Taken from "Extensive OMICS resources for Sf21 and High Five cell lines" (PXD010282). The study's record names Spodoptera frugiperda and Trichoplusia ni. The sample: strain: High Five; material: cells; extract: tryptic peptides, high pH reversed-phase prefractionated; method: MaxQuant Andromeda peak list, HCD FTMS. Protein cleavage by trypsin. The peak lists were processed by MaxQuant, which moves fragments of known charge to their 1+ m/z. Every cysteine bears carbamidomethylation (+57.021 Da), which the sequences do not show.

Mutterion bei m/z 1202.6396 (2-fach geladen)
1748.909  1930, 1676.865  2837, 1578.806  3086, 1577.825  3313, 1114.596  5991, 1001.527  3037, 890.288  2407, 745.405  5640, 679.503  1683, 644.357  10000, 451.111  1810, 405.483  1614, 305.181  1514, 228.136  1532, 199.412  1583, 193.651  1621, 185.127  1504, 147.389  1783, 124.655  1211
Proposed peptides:
* AIVQSGTAVSNYVIQQTPIESAK (confidence 90%)
Theoretical neutral mass: 2403.2646 Da | Precursor mass error: +0.0 ppm | Explained intensity: 63% | Backbone bonds with an ion: 8 of 22 | Neutral mass: 2403.265 Da
Annotated peaks: 185.127 (b2), 305.181 (y3), 644.357 (y6), 745.405 (y7), 1001.527 (y9), 1114.596 (y10), 1577.825 (y14), 1676.865 (y15)